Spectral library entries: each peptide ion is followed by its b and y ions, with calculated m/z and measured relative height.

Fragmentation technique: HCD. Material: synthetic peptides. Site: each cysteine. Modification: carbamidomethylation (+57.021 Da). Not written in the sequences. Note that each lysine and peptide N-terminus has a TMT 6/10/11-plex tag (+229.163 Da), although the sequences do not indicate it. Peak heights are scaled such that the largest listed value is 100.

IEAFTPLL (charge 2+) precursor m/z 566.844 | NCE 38
[
[132.102, 8] "y(1)"
[245.186, 17] "y(2)"
[342.239, 37] "y(3)"
[343.254, 21] "b(1)"
[472.297, 38] "b(2)"
[543.334, 88] "b(3)"
[690.402, 93] "b(4)"
[790.435, 3] "y(7)"
[791.450, 100] "b(5)"
[1001.587, 3] "b(7)"
]

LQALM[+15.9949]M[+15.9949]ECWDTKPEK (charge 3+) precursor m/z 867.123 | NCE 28
[
[343.254, 25] "b(1)"
[376.276, 12] "y(1)"
[530.842, 100] "y(5)++"
[602.371, 50] "y(3)"
]

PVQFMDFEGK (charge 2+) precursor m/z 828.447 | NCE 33
[
[376.276, 32] "y(1)"
[426.291, 67] "b(2)"
[433.297, 78] "y(2)"
[554.350, 65] "b(3)"
[562.340, 19] "y(3)"
[701.418, 34] "b(4)"
[709.408, 100] "y(4)"
[824.435, 34] "y(5)"
[832.459, 21] "b(5)"
[947.486, 75] "b(6)"
[955.476, 33] "y(6)"
[1094.554, 12] "b(7)"
[1102.544, 32] "y(7)"
[1223.597, 23] "b(8)"
[1230.603, 25] "y(8)"
[1280.618, 7] "b(9)"
[1329.671, 7] "y(9)"
]

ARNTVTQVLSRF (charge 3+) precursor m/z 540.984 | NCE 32
[
[500.790, 67] "b(7)++"
[522.303, 67] "y(4)"
[550.325, 100] "b(8)++"
[606.867, 67] "b(9)++"
[621.372, 67] "y(5)"
[749.430, 33] "y(6)"
[850.478, 67] "y(7)"
]

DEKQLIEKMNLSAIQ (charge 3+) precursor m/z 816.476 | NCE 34
[
[147.076, 100] "y(1)"
[260.160, 38] "y(2)"
[345.197, 24] "b(1)"
[416.252, 7] "b(3)++"
[474.240, 10] "b(2)"
[480.282, 31] "b(4)++"
[536.824, 45] "b(5)++"
[593.366, 38] "b(6)++"
[657.887, 26] "b(7)++"
[831.498, 7] "b(3)"
[836.516, 26] "b(8)++"
[902.036, 10] "b(9)++"
[959.058, 45] "b(10)++"
[959.556, 43] "b(4)"
[1015.600, 40] "b(11)++"
[1059.116, 48] "b(12)++"
[1072.640, 14] "b(5)"
[1094.634, 62] "b(13)++"
[1151.176, 21] "b(14)++"
[1262.698, 7] "y(9)"
]

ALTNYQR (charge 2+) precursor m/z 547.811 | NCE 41
[
[175.119, 100] "y(1)"
[301.207, 46] "b(1)"
[303.178, 10] "y(2)"
[414.291, 55] "b(2)"
[466.241, 5] "y(3)"
[515.339, 30] "b(3)"
[580.284, 9] "y(4)"
[629.382, 94] "b(4)"
[681.331, 17] "y(5)"
[792.445, 21] "b(5)"
[794.416, 21] "y(6)"
]

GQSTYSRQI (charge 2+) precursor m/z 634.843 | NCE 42
[
[132.102, 6] "y(1)"
[260.160, 10] "y(2)"
[287.192, 35] "b(1)"
[415.250, 51] "b(2)"
[416.262, 18] "y(3)"
[502.282, 39] "b(3)"
[503.294, 22] "y(4)"
[505.267, 53] "b(7)++"
[569.296, 18] "b(8)++"
[603.330, 100] "b(4)"
[666.357, 8] "y(5)"
[766.393, 51] "b(5)"
[767.405, 29] "y(6)"
[853.425, 33] "b(6)"
[854.437, 35] "y(7)"
]

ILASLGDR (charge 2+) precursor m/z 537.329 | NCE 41
[
[175.119, 100] "y(1)"
[290.146, 3] "y(2)"
[343.254, 44] "b(1)"
[347.167, 6] "y(3)"
[456.338, 31] "b(2)"
[460.251, 6] "y(4)"
[527.375, 34] "b(3)"
[547.283, 9] "y(5)"
[614.407, 51] "b(4)"
[618.321, 16] "y(6)"
[727.492, 6] "b(5)"
[731.405, 35] "y(7)"
[784.513, 6] "b(6)"
[899.540, 17] "b(7)"
]

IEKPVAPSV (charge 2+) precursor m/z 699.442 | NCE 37
[
[205.118, 8] "y(2)"
[302.171, 41] "y(3)"
[343.254, 15] "b(1)"
[373.208, 11] "y(4)"
[463.807, 10] "b(4)++"
[472.297, 19] "b(2)"
[513.342, 82] "b(5)++"
[528.319, 1] "y(8)++"
[548.860, 100] "b(6)++"
[569.329, 5] "y(6)"
[597.387, 6] "b(7)++"
[640.903, 13] "b(8)++"
[829.555, 14] "b(3)"
[926.608, 6] "b(4)"
[1025.676, 10] "b(5)"
[1055.630, 5] "y(8)"
[1096.713, 12] "b(6)"
]

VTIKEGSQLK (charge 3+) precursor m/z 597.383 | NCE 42
[
[329.239, 63] "b(1)"
[376.276, 100] "y(1)"
[430.286, 53] "b(2)"
[450.818, 11] "b(4)++"
[489.360, 31] "y(2)"
[515.339, 16] "b(5)++"
[543.370, 19] "b(3)"
[543.850, 11] "b(6)++"
[587.366, 16] "b(7)++"
[617.418, 15] "y(3)"
[624.390, 18] "y(7)++"
[651.395, 25] "b(8)++"
[680.932, 11] "y(8)++"
[704.450, 11] "y(4)"
[707.937, 9] "b(9)++"
[731.456, 31] "y(9)++"
[761.472, 38] "y(5)"
[890.514, 25] "y(6)"
[1029.671, 3] "b(5)"
[1173.724, 2] "b(7)"
[1247.772, 4] "y(7)"
[1301.783, 2] "b(8)"
]

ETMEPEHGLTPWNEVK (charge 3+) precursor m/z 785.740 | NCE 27
[
[359.213, 3] "b(1)"
[376.276, 26] "y(1)"
[460.260, 2] "b(2)"
[475.344, 21] "y(2)"
[501.285, 40] "y(6)++"
[542.253, 43] "b(7)++"
[551.808, 13] "y(7)++"
[570.763, 100] "b(8)++"
[591.301, 4] "b(3)"
[604.387, 12] "y(3)"
[627.305, 69] "b(9)++"
[636.861, 1] "y(9)++"
[677.829, 92] "b(10)++"
[705.391, 13] "y(10)++"
[718.430, 24] "y(4)"
[720.344, 27] "b(4)"
[726.356, 5] "b(11)++"
[817.396, 1] "b(5)"
[818.438, 6] "y(12)++"
[819.395, 6] "b(12)++"
[876.417, 5] "b(13)++"
[904.509, 9] "y(5)"
[940.938, 7] "b(14)++"
[946.439, 22] "b(6)"
[990.472, 3] "b(15)++"
[1001.562, 87] "y(6)"
[1083.498, 5] "b(7)"
[1102.609, 17] "y(7)"
[1140.519, 2] "b(8)"
[1215.693, 3] "y(8)"
[1253.603, 3] "b(9)"
[1272.715, 7] "y(9)"
[1354.651, 4] "b(10)"
]

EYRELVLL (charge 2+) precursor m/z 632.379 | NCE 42
[
[132.102, 19] "y(1)"
[245.186, 38] "y(2)"
[359.213, 43] "b(1)"
[404.214, 100] "b(4)++"
[460.756, 79] "b(5)++"
[510.290, 53] "b(6)++"
[522.276, 38] "b(2)"
[566.832, 15] "b(7)++"
[807.420, 11] "b(4)"
[905.545, 47] "y(7)"
[920.504, 19] "b(5)"
[1019.572, 15] "b(6)"
]

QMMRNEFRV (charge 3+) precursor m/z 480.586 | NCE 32
[
[118.086, 7] "y(1)"
[274.187, 5] "y(2)"
[358.229, 41] "b(1)"
[388.709, 22] "b(4)++"
[410.725, 2] "y(6)++"
[421.256, 54] "y(3)"
[445.731, 17] "b(5)++"
[476.245, 5] "y(7)++"
[489.269, 56] "b(2)"
[510.252, 100] "b(6)++"
[541.765, 7] "y(8)++"
[550.298, 12] "y(4)"
[583.786, 29] "b(7)++"
[620.310, 12] "b(3)"
[664.341, 22] "y(5)"
]